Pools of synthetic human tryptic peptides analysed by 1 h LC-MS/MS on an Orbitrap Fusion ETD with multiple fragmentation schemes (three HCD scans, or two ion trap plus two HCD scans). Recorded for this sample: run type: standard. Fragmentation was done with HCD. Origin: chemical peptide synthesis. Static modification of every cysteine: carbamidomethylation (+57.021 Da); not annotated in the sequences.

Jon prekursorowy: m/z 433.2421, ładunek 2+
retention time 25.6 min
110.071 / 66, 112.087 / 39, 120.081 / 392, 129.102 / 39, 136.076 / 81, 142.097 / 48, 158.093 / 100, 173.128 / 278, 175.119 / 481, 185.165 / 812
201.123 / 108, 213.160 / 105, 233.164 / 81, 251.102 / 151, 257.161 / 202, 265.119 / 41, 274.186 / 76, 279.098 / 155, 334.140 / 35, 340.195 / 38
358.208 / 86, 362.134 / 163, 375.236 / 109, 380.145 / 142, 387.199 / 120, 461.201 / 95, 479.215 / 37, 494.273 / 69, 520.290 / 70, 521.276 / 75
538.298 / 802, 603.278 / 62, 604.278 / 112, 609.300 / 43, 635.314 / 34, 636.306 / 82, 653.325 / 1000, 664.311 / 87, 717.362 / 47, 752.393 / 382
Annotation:
y1 +R	175.119
y2 +V	274.186
y3 +T	375.236
y4 +Y	538.298
y5 +D	653.325
y6 +V	752.393
b2 +IV	213.160
y1-NH3	158.093
y2-NH3	257.161
y3-NH3	358.208
y4-H2O	520.290
y4-NH3	521.276
y5-H2O	635.314
a2	185.165
TV-CO internal	173.128
TV internal	201.123
DY-CO internal	251.102
YT internal	265.119
DY internal	279.098
DYT-H2O internal	362.134
DYT internal	380.145
VDYT internal	479.215
immonium R-NH3	112.087
immonium Y	136.076
Top hit: IVDYTVR
Estimated probability: 99%
Modified residues: none; Formula: C39H64N10O12; Monoisotopic mass: 864.4705 Da; Error: -1.0 ppm; Precursor neutral mass: 864.470 Da